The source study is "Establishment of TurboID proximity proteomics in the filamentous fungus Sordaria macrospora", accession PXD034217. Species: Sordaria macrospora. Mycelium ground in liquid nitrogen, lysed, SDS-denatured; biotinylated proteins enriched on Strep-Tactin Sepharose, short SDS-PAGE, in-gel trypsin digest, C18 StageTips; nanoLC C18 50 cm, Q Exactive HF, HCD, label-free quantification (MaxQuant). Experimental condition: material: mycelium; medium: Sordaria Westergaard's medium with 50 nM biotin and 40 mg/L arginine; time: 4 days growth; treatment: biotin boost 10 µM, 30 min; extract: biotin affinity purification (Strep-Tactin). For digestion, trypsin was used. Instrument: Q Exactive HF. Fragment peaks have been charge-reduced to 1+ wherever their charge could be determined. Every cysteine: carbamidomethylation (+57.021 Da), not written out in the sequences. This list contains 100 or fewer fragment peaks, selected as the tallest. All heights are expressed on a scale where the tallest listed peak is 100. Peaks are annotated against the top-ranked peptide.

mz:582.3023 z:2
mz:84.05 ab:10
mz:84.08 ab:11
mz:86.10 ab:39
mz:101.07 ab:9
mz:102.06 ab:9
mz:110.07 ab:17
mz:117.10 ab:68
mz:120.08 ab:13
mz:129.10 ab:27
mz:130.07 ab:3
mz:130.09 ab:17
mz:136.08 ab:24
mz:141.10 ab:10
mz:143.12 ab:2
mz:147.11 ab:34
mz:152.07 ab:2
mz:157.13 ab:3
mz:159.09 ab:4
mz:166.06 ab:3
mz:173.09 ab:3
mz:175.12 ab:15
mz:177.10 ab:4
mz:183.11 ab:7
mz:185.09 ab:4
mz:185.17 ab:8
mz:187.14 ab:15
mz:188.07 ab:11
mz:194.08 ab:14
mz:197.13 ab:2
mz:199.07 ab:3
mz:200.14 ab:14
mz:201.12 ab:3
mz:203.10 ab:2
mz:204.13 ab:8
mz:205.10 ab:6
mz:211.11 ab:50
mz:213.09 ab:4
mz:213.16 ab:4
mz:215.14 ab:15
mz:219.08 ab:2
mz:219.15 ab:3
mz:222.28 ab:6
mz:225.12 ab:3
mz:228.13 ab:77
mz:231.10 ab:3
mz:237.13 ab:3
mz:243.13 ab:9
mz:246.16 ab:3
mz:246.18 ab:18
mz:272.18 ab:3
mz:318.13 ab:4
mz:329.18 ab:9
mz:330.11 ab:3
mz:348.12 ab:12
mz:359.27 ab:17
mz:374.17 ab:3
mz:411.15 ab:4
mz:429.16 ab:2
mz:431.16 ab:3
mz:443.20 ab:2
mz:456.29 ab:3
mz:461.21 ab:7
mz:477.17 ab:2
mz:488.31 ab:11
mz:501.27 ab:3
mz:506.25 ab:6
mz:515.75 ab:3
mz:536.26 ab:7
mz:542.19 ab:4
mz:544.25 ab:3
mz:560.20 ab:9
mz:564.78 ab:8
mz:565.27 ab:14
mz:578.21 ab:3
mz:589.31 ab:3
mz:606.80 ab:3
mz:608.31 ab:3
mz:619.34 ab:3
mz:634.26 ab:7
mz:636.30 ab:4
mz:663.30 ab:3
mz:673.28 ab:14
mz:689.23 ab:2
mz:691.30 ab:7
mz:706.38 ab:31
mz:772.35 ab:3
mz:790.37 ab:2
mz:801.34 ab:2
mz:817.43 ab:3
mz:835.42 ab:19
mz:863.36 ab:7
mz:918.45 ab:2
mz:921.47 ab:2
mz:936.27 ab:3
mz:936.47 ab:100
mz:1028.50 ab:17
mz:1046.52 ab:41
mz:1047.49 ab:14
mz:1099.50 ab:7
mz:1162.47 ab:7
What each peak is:
mz,ion
147.11,y1
246.18,y2
359.27,y3
488.31,y4
619.34,y5
706.38,y6
835.42,y7
936.47,y8
228.13,b2
329.18,b3
129.10,y1-H2O
130.09,y1-NH3
1046.52,y9-H2O
211.11,b2-NH3
200.14,a2
185.17,int(LV-CO)
203.10,int(TE-CO)
213.09,int(TE-H2O)
213.16,int(LV)
215.14,int(EL-CO)
219.08,int(SM)
225.12,int(EL-H2O)
231.10,int(TE)
243.13,int(EL)
318.13,int(TES)
330.11,int(ESM-H2O)
348.12,int(ESM)
374.17,int(MEL)
461.21,int(SMEL)
477.17,int(ESME)
84.05,imm(E-H2O)
84.08,imm(K-NH3)
86.10,imm(L/I)
101.07,imm(Q)
102.06,imm(E)
Sequence: VQTESMELVK (99%)
Calculated mass: 1162.5904 Da
Cleavages seen: 8 of 9
Protein match: FAD dependent oxidoreductase domain-containing protein (SMACR_05463, A0A8S8ZLA0)
Position in protein: 346-355
Precursor neutral mass: 1162.590 Da